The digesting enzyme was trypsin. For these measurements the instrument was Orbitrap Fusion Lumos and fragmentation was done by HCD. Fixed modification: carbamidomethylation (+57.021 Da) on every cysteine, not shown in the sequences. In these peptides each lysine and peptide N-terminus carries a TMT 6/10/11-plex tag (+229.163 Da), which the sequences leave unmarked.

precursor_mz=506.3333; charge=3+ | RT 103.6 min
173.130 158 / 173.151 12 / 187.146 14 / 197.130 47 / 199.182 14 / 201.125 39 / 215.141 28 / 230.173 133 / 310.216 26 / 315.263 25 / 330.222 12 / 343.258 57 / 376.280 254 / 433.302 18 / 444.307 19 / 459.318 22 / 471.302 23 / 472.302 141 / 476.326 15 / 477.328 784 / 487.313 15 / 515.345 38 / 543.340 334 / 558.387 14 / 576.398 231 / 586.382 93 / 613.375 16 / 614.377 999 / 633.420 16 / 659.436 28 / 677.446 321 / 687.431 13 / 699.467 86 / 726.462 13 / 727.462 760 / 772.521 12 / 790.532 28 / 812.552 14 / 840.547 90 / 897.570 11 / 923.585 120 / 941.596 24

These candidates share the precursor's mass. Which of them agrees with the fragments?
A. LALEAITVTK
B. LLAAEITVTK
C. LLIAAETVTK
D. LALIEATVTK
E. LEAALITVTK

Select E (LEAALITVTK). Counting the matched b and y ions gives 9 for A, 9 for B, 7 for C, 7 for D and 12 for E.

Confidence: high
Annotation: 614.38 b4, 477.33 y2, 727.46 b5, 543.34 b3, 677.45 y4, 376.28 y1, 576.40 y3, 173.13 internal TV-28, 472.30 b2, 230.17 intact tag, 923.59 b7-18, 586.38 a4, 840.55 b6, 699.47 a5, 343.26 b1, 197.13 internal IT-18, 201.13 internal TV, 515.35 a3, 790.53 y5, 659.44 y4-18, 215.14 internal IT, 315.26 a1, 941.60 b7, 459.32 y2-18, 444.31 a2, 558.39 y3-18, 187.15 internal IT-28, 812.55 a6, 330.22 y4-18^2, 772.52 y5-18